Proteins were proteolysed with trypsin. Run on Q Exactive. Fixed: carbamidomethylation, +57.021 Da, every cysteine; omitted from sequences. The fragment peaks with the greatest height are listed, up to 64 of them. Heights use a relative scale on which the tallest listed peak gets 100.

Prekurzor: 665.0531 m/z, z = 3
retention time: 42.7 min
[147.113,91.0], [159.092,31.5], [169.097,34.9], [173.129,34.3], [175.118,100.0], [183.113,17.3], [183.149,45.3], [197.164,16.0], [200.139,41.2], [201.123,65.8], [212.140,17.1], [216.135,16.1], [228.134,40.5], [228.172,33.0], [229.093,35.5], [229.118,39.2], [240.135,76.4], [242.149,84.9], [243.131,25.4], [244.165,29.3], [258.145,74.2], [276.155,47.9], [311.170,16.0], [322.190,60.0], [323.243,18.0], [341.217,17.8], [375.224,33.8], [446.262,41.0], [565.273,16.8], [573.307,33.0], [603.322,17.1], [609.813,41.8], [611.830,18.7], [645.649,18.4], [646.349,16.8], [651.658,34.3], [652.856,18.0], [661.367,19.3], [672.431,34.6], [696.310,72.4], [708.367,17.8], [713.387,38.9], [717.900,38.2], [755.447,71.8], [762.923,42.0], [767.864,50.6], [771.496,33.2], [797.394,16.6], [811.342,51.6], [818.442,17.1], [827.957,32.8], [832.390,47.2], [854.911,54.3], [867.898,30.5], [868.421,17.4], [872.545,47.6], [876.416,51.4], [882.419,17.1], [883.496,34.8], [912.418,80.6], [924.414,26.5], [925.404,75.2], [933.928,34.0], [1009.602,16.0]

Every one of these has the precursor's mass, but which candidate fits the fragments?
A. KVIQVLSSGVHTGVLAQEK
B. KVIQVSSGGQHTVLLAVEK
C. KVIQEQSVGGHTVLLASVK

B, peptide KVIQVSSGGQHTVLLAVEK.

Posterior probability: 0.99
Fragment matches: [(147.113, "y1"), (258.145, "y2-H2O"), (276.155, "y2"), (872.545, "y8"), (762.923, "y15++"), (446.262, "y4"), (713.387, "y14++"), (717.900, "b14++"), (883.496, "y17++"), (672.431, "y6"), (375.224, "y3"), (771.496, "y7"), (228.172, "b2"), (661.367, "b13++"), (611.830, "b12++"), (323.243, "b3-H2O"), (652.856, "b13-NH3++"), (341.217, "VIQ internal"), (603.322, "b12-NH3++"), (818.442, "y16-NH3++"), (1009.602, "y9")]